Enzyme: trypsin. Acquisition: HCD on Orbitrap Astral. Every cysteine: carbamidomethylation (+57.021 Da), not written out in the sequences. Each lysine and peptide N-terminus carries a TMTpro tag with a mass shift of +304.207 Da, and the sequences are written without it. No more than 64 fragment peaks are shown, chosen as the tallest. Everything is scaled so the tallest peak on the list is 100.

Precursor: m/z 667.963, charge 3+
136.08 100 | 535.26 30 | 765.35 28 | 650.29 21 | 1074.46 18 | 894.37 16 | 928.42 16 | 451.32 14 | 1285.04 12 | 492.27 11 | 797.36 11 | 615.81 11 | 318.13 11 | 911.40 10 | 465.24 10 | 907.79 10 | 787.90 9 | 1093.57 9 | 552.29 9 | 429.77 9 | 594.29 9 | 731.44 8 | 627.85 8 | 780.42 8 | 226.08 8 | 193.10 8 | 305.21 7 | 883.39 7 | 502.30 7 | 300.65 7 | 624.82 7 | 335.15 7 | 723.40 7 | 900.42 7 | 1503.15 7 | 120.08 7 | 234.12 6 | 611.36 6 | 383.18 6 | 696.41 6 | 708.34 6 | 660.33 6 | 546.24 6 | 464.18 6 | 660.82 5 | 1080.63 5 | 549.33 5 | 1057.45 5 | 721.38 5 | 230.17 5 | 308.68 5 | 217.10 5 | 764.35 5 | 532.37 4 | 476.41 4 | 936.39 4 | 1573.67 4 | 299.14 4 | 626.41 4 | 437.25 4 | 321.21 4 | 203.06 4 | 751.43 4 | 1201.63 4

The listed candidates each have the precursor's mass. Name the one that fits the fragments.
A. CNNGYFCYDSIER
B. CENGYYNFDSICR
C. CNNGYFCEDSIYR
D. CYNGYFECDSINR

Answer: B
Matched b and y ions stand at 1 for A, 11 for B, 1 for C and 1 for D.

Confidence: firm
Matched peaks: 120.08 [immonium F]; 136.08 [immonium Y]; 305.21 [cleaved tag]; 318.13 [y2-NH3]; 335.15 [y2]; 437.25 [a1]; 464.18 [int ENGY]; 465.24 [b1]; 535.26 [y4]; 594.29 [b2]; 650.29 [y5]; 708.34 [b3]; 765.35 [b4]; 797.36 [y6]; 894.37 [y7-NH3]; 900.42 [a5]; 911.40 [y7]; 928.42 [b5]; 1057.45 [y8-NH3]; 1074.46 [y8]